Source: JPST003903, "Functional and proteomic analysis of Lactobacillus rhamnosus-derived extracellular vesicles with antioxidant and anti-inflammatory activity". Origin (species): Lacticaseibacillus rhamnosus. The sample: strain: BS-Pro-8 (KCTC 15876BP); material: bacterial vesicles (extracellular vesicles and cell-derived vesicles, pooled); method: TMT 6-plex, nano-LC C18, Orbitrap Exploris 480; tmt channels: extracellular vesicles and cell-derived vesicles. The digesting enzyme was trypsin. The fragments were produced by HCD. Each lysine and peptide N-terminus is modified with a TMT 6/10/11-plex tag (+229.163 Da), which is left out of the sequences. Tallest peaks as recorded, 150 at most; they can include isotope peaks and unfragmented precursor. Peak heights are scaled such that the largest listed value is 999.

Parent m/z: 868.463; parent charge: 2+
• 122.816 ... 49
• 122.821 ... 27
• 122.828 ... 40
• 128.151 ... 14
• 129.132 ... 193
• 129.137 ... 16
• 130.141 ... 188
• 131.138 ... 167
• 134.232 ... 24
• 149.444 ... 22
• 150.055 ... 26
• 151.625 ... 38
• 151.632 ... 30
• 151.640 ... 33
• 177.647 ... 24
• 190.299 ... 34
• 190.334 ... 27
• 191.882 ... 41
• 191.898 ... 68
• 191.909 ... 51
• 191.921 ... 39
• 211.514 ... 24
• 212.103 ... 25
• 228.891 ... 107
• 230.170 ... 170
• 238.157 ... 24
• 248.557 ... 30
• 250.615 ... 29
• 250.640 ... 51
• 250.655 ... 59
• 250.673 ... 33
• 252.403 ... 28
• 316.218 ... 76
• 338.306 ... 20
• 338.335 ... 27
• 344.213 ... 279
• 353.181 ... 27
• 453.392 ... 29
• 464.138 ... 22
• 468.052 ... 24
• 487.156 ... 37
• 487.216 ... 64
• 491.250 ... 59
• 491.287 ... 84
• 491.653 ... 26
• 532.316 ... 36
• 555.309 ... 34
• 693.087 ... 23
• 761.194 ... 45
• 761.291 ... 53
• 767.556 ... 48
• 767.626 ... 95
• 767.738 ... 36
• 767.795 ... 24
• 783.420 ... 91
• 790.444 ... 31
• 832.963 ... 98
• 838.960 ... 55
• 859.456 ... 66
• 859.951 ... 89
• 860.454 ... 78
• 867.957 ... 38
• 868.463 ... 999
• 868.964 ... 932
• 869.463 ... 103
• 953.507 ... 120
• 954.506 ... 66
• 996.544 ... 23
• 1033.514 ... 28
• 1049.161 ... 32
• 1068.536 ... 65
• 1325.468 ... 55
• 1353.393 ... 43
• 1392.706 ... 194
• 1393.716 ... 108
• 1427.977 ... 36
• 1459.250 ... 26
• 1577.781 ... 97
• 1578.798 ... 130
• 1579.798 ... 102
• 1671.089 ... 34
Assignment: NPNIDYSVQTLSR
Conf.: near certain
Alternative assignments: -
Chemical formula: C72[13C]4H123N20[15N]O25
Theoretical neutral mass: 1734.9104 Da
Intensity explained: 62%
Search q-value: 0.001
Protein: Ribonuclease R (rnr, A0A7Y7QEJ4)
Protein's organism: Lacticaseibacillus rhamnosus
Order not shown by the fragments: P2-N3, V8-R13
Ions assigned: 868.463 is prec^2, 868.964 is prec^2 M+1, 344.213 is b1, 1392.706 is y12, 129.132 is tag reporter, 130.141 is tag reporter, 230.170 is cleaved tag, 131.138 is tag reporter, 953.507 is y8, 1393.716 is y12 M+1, 869.463 is prec^2 M+2, 783.420 is b5, 859.951 is prec-NH3^2, 860.454 is prec-NH3^2 M+1, 316.218 is a1, 859.456 is prec-H2O^2, 954.506 is y8 M+1, 1068.536 is y9, 555.309 is b3, 790.444 is y7, 1033.514 is b7, 129.137 is tag reporter